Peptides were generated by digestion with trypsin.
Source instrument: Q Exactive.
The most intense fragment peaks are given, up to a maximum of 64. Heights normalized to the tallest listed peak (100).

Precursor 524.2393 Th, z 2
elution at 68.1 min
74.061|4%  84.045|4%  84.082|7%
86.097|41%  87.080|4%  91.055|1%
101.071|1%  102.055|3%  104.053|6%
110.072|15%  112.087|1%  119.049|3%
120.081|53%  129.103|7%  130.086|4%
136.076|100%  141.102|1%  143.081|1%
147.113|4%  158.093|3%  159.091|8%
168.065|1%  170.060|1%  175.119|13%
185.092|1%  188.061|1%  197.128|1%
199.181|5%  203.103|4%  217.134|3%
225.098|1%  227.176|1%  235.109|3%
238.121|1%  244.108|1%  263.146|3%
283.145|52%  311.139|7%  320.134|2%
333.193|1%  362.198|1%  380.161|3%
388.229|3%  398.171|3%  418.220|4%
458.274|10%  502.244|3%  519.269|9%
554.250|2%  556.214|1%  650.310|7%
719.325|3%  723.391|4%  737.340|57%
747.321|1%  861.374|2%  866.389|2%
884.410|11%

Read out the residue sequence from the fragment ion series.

The neutral mass is 1046.464 Da for the 2+ precursor at m/z 524.2393.

Start at 19.018 (water plus a proton) and follow the y series from the C-terminus:
y1 175.119: +156.101 = R
y3 418.220: +243.101 = a gap that could be D + Q, or E + N, or G + W
y4 519.269: +101.049 = T
y5 650.310: +131.041 = M
y6 737.340: +87.030 = S
y7 884.410: +147.070 = F
MH+ minus the last y ion: 163.06 = Y

b ions, from the N-terminus, starting at a proton (1.007):
b2 311.139: +310.132 = a gap that could be F + Y
b3 398.171: +87.032 = S

Sequence with mass gaps: YFSMT[gap 243.101]R.

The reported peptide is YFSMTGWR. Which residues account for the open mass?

Gap 243.101 -> GW (243.101)
Total: 1046.464 Da calculated, 1046.464 Da from the precursor.

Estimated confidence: 99%
Assignments:
* 136.076 = immonium Y
* 737.340 = y6
* 120.081 = immonium F
* 283.145 = a2
* 175.119 = y1
* 884.410 = y7
* 519.269 = y4
* 159.091 = immonium W
* 311.139 = b2
* 650.310 = y5
* 104.053 = immonium M
* 418.220 = y3
* 74.061 = immonium T
* 235.109 = internal-FS
* 719.325 = y6-H2O
* 398.171 = b3
* 158.093 = y1-NH3
* 502.244 = y4-NH3
* 380.161 = b3-H2O
* 112.087 = immonium R-NH3
* 244.108 = internal-GW